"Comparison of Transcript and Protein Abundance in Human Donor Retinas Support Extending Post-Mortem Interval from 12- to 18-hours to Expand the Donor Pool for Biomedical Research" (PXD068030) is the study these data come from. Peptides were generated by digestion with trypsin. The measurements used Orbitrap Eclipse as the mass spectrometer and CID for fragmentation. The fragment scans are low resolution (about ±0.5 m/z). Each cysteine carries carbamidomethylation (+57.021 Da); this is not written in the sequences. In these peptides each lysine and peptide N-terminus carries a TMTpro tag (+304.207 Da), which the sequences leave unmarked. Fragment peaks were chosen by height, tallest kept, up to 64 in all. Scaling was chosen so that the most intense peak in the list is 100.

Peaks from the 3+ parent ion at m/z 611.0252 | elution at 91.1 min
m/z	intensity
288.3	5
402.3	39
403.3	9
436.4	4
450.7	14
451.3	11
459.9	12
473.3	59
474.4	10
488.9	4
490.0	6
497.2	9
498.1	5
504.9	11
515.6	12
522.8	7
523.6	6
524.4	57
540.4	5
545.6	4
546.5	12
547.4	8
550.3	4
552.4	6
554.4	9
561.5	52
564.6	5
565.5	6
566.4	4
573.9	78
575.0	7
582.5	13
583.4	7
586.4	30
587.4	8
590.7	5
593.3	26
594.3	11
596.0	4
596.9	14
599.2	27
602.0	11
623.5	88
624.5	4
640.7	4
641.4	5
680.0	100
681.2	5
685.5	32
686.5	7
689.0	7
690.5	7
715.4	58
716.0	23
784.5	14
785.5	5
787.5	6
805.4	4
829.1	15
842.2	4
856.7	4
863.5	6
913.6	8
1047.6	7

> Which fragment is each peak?
680.0 = b10^2+, 623.5 = b9^2+, 573.9 = b8^2+, 473.3 = y4, 715.4 = b11^2+, 524.4 = b7^2+, 402.3 = y3, 685.5 = y6, 586.4 = y5, 829.1 = b13^2+, 784.5 = y7, 459.9 = b6^2+, 504.9 = y9-H2O^2+, 474.4 = y4 isotope, 403.3 = y3 isotope, 587.4 = y5 isotope, 913.6 = y8, 690.5 = a4, 686.5 = y6 isotope, 1047.6 = b7, 787.5 = b5-H2O, 288.3 = y2, 785.5 = y7 isotope, 805.4 = b5

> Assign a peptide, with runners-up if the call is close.
VQADSLEVVLANLR 0.99